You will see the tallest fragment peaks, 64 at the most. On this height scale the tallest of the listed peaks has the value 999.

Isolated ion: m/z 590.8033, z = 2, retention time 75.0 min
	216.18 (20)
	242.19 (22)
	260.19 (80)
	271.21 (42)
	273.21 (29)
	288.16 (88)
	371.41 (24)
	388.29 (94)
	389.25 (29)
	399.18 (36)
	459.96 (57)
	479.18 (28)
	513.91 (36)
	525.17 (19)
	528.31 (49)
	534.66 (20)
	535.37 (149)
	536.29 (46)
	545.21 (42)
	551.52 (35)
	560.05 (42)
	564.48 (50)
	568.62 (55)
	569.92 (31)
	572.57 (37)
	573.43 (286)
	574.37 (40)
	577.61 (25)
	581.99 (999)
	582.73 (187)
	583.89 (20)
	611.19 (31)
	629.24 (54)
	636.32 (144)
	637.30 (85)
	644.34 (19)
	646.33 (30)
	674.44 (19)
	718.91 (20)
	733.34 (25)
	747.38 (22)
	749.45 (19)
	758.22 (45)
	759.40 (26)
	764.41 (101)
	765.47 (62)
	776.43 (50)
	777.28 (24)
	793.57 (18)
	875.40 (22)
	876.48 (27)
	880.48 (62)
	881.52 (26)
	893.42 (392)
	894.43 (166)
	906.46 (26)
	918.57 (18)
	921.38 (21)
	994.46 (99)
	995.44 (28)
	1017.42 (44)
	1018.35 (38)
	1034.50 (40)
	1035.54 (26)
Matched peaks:
y2+	260.19
y3+	388.29
y4+	535.37
y5+	636.32
y6+	764.41
y7+	893.42
y8+	994.46
b2+	288.16
b4+	545.21
b5+	646.33
b7+	921.38
b8+	1034.50
y2-H2O+	242.19
y6-NH3+	747.38
y7-H2O+	875.40
y7-NH3+	876.48
b3-H2O+	399.18
b5-NH3+	629.24
b8-NH3+	1017.42
prec-H2O++	581.99
prec-NH3++	582.73
y4+ iso1	536.29
y6+ iso1	765.47
y7+ iso1	894.43
y8+ iso1	995.44
b8+ iso1	1035.54
Proposed peptide: WTEQTFQIK
Assignment confidence: 0.99
Not ruled out: none found
Modifications: none; Elemental formula: C55H81N13O16; Explained intensity: 66%; Cleavages seen: 8 of 8

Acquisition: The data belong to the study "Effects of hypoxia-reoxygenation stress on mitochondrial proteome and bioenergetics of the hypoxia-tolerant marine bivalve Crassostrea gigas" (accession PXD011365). The specimen is from Magallana gigas. Sample details: material: gill mitochondria; extract: phosphoprotein-enriched mitochondrial proteins. Enzyme used for proteolysis: trypsin. MS2 fragmentation method: CID. Expect fragment mass errors of up to 0.5 m/z.